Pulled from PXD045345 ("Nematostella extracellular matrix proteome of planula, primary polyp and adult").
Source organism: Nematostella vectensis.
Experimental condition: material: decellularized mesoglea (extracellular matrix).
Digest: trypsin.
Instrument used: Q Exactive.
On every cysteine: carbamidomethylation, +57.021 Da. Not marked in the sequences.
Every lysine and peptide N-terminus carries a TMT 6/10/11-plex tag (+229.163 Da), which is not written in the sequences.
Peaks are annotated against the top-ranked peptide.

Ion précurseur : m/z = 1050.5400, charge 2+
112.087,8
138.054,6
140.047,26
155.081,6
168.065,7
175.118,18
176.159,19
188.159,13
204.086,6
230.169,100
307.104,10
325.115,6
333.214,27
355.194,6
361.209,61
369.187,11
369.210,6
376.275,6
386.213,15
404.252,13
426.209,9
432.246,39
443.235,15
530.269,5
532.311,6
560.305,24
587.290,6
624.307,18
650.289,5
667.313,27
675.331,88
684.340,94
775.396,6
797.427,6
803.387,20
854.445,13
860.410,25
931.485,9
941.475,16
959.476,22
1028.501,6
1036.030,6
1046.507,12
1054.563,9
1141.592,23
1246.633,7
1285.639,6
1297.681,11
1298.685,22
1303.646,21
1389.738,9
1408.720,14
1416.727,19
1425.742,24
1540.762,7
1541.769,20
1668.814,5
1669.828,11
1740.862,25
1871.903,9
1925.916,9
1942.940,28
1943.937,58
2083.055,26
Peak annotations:
| m/z | ion |
|---|---|
| 175.118 | y1 |
| 386.213 | y4 |
| 443.235 | y5 |
| 530.269 | y6 |
| 587.290 | y7 |
| 684.340 | y8 |
| 797.427 | y9 |
| 854.445 | y10 |
| 941.475 | y11 |
| 1054.563 | y12 |
| 1141.592 | y13 |
| 1297.681 | y15 |
| 1425.742 | y16 |
| 1540.762 | y17 |
| 1668.814 | y18 |
| 361.209 | b1 |
| 432.246 | b2 |
| 560.305 | b3 |
| 675.331 | b4 |
| 803.387 | b5 |
| 860.410 | b6 |
| 959.476 | b7 |
| 1046.507 | b8 |
| 1246.633 | b10 |
| 1303.646 | b11 |
| 1416.727 | b12 |
| 369.187 | y4-NH3 |
| 426.209 | y5-NH3 |
| 667.313 | y8-NH3 |
| 1408.720 | y16-NH3 |
| 1028.501 | b8-H2O |
| 1285.639 | b11-H2O |
| 333.214 | a1 |
| 404.252 | a2 |
| 532.311 | a3 |
| 775.396 | a5 |
| 931.485 | a7 |
| 155.081 | internal-PG |
| 355.194 | internal-SGIP |
| 112.087 | R-NH3 immonium |
| 230.169 | tag ion |
Peptide call: MAQDQGVSLSGIPGSGPGGR, high
Calculated mass: 2099.0632 Da
Precursor mass error: +1.0 ppm
Bond coverage: 17 of 19
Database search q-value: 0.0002
From protein: Acetyltransferase component of pyruvate dehydrogenase complex (NEMVEDRAFT_v1g227398, A7SQK2)
Residues whose order the peaks leave open: P17-G19